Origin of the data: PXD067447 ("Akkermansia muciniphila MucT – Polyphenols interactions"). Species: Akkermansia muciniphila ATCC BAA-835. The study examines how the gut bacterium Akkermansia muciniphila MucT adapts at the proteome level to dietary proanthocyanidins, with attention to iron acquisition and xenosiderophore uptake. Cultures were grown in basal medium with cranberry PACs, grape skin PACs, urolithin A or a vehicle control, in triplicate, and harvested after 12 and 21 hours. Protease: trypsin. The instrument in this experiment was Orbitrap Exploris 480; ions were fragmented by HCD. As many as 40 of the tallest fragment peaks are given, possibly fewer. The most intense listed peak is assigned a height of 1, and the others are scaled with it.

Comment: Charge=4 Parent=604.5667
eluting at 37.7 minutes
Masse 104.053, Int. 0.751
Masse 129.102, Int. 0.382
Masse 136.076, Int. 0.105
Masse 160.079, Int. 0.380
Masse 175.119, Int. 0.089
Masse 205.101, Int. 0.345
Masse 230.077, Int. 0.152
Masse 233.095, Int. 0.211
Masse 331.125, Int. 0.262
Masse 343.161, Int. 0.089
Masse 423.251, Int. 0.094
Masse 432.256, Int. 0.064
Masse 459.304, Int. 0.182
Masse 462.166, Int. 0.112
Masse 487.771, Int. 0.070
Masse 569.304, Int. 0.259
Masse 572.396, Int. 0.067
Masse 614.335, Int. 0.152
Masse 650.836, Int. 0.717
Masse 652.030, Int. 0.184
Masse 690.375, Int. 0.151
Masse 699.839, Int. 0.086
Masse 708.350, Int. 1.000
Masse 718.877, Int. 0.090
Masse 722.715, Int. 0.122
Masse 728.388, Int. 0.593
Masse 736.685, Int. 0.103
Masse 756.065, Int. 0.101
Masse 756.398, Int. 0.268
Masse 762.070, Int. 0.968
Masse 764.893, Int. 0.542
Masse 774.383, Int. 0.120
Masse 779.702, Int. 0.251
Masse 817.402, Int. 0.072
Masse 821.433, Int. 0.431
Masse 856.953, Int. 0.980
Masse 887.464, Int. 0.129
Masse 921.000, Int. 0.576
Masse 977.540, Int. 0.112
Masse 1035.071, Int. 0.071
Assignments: 708.350: y11^2, 856.953: y14^2, 762.070: y19^3, 104.053: imm(M), 650.836: y10^2, 728.388: y18^3, 921.000: y15^2, 764.893: y12^2, 821.433: y13^2, 205.101: a2, 331.125: internal TND, 569.304: y9^2, 233.095: b2, 652.030: y16^3, 230.077: internal ND, 614.335: y15^3, 690.375: y17^3, 887.464: b8, 774.383: b7, 462.166: b4, 977.540: y16^2, 136.076: imm(Y), 423.251: y7^2, 343.161: internal NDI, 175.119: y1, 699.839: y11-17^2, 487.771: y8^2, 432.256: y4
Candidate: MTNDIKALIDYYEREKGLSR [very strong]
Modified residues: none; Precursor error: +4.7 ppm; Backbone bonds with an ion: 15 of 19; Source protein: Transcription termination/antitermination protein NusA (nusA, B2UQQ4); Protein positions: 1-20; Taxon: Akkermansia muciniphila